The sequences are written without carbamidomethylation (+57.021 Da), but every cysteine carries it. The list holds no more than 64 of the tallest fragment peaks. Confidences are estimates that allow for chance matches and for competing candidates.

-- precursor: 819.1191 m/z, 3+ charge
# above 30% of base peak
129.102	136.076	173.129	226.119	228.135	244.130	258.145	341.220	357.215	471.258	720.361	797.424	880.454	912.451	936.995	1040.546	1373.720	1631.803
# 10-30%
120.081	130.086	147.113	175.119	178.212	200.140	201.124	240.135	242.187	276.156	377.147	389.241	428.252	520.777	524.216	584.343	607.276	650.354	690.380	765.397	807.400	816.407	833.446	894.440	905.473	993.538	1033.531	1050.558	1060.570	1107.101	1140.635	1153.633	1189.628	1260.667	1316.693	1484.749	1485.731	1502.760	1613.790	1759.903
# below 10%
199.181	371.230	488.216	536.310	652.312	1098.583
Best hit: (+42.01)-SILNILKEEGYIKDFNFLEK
Estimated confidence: 0.90
PTMs: acetylation on the N-terminus
Explained intensity: 71%
Neutral mass: 2454.335 Da
Residues the ladder does not order: S1-I2
Peak assignments:
m/z 147.113: y1+
m/z 276.156: y2+
m/z 389.241: y3+
m/z 536.310: y4+
m/z 650.354: y5+
m/z 797.424: y6+
m/z 912.451: y7+
m/z 1040.546: y8+
m/z 520.777: y8++
m/z 1153.633: y9+
m/z 1316.693: y10+
m/z 1373.720: y11+
m/z 1502.760: y12+
m/z 1631.803: y13+
m/z 816.407: y13++
m/z 1759.903: y14+
m/z 880.454: y14++
m/z 936.995: y15++
m/z 993.538: y16++
m/z 1050.558: y17++
m/z 1107.101: y18++
m/z 129.102: y1-H2O+
m/z 130.086: y1-NH3+
m/z 258.145: y2-H2O+
m/z 371.230: y3-H2O+
m/z 894.440: y7-H2O+
m/z 1484.749: y12-H2O+
m/z 1485.731: y12-NH3+
m/z 1613.790: y13-H2O+
m/z 807.400: y13-H2O++
m/z 1098.583: y18-NH3++
m/z 200.140: internal-LN-CO
m/z 228.135: internal-LN
m/z 242.187: internal-LK
m/z 244.130: internal-KD
m/z 341.220: internal-ILN
m/z 357.215: internal-IKD
m/z 377.147: internal-DFN
m/z 524.216: internal-DFNF
m/z 120.081: immonium F
m/z 136.076: immonium Y

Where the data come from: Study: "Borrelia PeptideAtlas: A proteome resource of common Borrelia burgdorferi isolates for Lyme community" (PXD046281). This sample is of Borreliella burgdorferi origin. Conditions of this sample: run type: fraction series; strain: B31-5A4; extract: total proteome, high pH reversed-phase fractionation; fraction: fraction 10.